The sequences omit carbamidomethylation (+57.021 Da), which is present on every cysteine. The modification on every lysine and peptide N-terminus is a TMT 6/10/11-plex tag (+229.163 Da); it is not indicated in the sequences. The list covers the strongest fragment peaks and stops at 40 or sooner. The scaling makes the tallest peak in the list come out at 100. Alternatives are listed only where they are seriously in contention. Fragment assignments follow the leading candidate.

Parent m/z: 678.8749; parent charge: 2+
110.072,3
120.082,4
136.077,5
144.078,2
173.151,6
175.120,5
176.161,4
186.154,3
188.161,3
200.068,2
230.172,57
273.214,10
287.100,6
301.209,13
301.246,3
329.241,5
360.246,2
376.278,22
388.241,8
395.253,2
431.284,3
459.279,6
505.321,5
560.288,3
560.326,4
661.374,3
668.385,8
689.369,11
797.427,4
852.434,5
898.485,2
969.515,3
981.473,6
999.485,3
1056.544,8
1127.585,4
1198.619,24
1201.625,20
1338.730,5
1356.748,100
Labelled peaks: 376.28 = y1+ | 505.32 = y2+ | 668.39 = y3+ | 797.43 = y4+ | 969.52 = y6+ | 1056.54 = y7+ | 301.21 = b1+ | 388.24 = b2+ | 459.28 = b3+ | 560.33 = b4+ | 689.37 = b5+ | 852.43 = b6+ | 981.47 = b7+ | 273.21 = a1+ | 360.25 = a2+ | 431.28 = a3+ | 661.37 = a5+ | 1356.75 = precursor+ | 136.08 = imm Y | 230.17 = cleaved tag
Top candidate: ASATEYEK, probability 99%
Modified residues: only the fixed ones; Elemental formula: C54[13C]8H99N11[15N]2O20; Theoretical neutral mass: 1355.7338 Da; Matched intensity: 72%; Bonds covered: 7 of 7; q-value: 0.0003

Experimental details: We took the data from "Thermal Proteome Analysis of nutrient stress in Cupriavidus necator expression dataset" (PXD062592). Sample organism: Cupriavidus necator H16. The sample: strain: H16; material: cells. Cleaved with trypsin. Data were collected on Q Exactive. Processing: isotope clusters collapsed and converted to charge 1; other peaks left as measured.